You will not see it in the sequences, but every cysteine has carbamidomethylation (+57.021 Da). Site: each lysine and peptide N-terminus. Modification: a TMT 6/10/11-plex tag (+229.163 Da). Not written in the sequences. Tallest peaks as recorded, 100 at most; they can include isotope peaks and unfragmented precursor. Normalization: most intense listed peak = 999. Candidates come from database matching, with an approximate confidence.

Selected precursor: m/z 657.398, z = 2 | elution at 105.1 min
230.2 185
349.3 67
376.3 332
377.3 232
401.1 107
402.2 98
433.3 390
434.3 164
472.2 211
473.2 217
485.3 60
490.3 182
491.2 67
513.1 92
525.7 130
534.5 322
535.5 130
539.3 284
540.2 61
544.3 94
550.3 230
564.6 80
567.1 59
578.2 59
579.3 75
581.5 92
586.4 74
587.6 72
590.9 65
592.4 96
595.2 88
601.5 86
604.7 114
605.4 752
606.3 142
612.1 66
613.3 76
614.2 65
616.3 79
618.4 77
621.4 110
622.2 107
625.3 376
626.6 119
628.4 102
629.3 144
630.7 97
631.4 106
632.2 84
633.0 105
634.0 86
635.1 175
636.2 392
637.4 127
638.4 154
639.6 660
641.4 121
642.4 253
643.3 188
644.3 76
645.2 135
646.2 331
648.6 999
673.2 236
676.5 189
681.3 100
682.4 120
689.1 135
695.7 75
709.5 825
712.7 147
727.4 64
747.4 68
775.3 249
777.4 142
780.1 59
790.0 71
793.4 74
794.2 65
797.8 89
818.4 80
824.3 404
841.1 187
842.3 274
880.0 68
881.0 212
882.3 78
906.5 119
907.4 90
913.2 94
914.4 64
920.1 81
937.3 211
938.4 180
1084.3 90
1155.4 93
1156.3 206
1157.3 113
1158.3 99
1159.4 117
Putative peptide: FIDAVYK (confidence 99%)
Chemical formula: C58[13C]8H102N10[15N]2O15
Theoretical neutral mass: 1312.7797 Da
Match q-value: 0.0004
Organism: Homo sapiens
Order not shown by the fragments: none
Fragment assignments: 349.3 (a1); 376.3 (y1); 377.3 (b1); 490.3 (b2); 491.2 (b2 isotope); 539.3 (y2); 540.2 (y2 isotope); 605.4 (b3); 606.3 (b3 isotope); 621.4 (y3-NH3); 638.4 (y3); 648.6 (prec-H2O^2); 676.5 (b4); 709.5 (y4); 824.3 (y5)

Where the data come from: The sample was obtained from Homo sapiens. Protease for the digest: trypsin. Recorded with CID fragmentation (instrument: Orbitrap Fusion). Fragment tolerance: 0.5 m/z.